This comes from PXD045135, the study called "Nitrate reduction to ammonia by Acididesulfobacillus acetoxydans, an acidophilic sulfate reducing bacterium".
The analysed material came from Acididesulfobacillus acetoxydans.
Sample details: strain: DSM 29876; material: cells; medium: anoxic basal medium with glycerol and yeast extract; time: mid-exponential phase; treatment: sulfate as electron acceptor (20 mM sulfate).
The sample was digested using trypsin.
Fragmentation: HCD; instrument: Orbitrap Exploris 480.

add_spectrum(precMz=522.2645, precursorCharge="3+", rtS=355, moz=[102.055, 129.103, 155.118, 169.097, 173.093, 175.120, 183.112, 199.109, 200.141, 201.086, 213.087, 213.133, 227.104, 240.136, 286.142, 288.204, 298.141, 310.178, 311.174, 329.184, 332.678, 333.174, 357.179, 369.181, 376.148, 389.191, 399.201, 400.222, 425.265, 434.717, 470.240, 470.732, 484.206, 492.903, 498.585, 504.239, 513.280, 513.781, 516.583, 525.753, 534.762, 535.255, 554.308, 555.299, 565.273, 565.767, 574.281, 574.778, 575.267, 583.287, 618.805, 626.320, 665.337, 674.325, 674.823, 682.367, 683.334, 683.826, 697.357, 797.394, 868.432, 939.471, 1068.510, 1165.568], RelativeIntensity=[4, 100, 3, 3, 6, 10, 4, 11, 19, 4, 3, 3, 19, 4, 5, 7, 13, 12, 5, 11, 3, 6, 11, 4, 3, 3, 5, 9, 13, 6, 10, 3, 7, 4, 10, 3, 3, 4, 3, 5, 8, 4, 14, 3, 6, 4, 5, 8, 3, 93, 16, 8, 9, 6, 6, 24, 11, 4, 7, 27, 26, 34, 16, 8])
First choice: AKEAPEAADQEHLR
Conf.: confident, 99%
Elemental formula: C65H105N21O24 | Theoretical neutral mass: 1563.7641 Da | Share of listed intensity explained: 72% | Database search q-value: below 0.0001 | From protein: Anti-sigma-28 factor, FlgM (DEACI_2047, A0A8S0X1K0) | Location: 50-63 | Taxon: Acididesulfobacillus acetoxydans | Residues the ladder does not order: none
Matched peaks: y10²⁺ (583.287) | y8 (939.471) | y6 (797.394) | y7 (868.432) | y5 (682.367) | int(PE) (227.104) | b2 (200.141) | y11²⁺ (618.805) | y9 (1068.510) | y4 (554.308) | y3 (425.265) | int(EAP) (298.141) | b3 (329.184) | int(PE-CO) (199.109) | y1 (175.120) | y13³⁺ (498.585) | y8²⁺ (470.240) | b4 (400.222) | y5-NH3 (665.337) | b6 (626.320) | y10 (1165.568) | y10-NH3²⁺ (574.778) | y9²⁺ (534.762) | b7 (697.357) | y2 (288.204) | int(PEAAD) (484.206) | y12-H2O²⁺ M+1 (674.823) | y12-H2O²⁺ (674.325) | y5-NH3²⁺ (333.174) | int(EA-CO) (173.093) | y7²⁺ (434.717) | y10-H2O²⁺ (574.281) | y9-H2O²⁺ (525.753) | b3-H2O (311.174) | y6²⁺ (399.201) | int(APEA) (369.181) | b5-H2O²⁺ (240.136) | Imm-E (102.055) | b2-NH3 (183.112) | int(EA) (201.086) | int(AP) (169.097) | y5-H2O²⁺ (332.678)